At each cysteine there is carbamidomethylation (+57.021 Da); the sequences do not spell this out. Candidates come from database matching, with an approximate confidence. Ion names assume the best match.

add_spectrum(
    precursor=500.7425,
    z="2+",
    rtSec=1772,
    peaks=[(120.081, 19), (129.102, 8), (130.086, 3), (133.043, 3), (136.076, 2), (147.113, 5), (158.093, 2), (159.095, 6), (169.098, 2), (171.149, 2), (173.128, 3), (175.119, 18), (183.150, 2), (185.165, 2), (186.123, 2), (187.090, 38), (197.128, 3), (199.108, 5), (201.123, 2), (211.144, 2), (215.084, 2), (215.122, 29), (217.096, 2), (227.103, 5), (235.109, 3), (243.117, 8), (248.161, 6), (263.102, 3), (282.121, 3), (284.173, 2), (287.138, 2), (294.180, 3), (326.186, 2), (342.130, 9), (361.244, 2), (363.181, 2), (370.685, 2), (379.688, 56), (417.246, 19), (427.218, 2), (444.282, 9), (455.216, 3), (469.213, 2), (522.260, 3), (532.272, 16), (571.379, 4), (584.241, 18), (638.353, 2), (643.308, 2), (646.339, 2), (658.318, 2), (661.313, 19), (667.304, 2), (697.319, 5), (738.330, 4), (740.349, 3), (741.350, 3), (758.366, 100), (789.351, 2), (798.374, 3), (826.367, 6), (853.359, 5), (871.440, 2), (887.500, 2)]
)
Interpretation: none found
Observed mass: 999.470 Da

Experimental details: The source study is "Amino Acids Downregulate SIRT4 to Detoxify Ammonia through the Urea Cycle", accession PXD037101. Sample: Mus musculus. Enzymatic digestion was performed using trypsin. Peptides were fragmented with HCD and the spectra were recorded on Orbitrap Fusion Lumos.